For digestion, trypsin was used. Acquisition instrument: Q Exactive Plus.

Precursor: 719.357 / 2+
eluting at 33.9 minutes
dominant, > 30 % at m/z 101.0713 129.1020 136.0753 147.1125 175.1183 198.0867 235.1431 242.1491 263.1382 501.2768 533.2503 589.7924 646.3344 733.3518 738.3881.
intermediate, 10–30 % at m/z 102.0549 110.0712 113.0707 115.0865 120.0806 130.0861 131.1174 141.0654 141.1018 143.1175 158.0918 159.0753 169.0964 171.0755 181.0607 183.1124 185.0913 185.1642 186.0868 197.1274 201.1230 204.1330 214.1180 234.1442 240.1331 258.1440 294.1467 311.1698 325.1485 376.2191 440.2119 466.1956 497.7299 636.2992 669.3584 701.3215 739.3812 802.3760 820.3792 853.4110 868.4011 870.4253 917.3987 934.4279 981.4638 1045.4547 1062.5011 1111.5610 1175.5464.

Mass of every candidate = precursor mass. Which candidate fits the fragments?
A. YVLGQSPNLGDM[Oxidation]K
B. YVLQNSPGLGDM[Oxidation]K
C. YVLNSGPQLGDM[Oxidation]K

Answer: B

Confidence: 99%
Assignments: 101.0713 Q immonium, 129.1020 y1-H2O, 130.0861 y1-NH3, 136.0753 Y immonium, 147.1125 y1, 235.1431 a2, 263.1382 b2, 294.1467 y2, 376.2191 b3, 440.2119 PGLGD internal, 466.1956 y4, 636.2992 y6, 669.3584 y7-CH4SO, 733.3518 y7, 802.3760 y8-H2O, 820.3792 y8, 870.4253 y9-CH4SO, 917.3987 y9-NH3, 934.4279 y9, 1045.4547 y10-NH3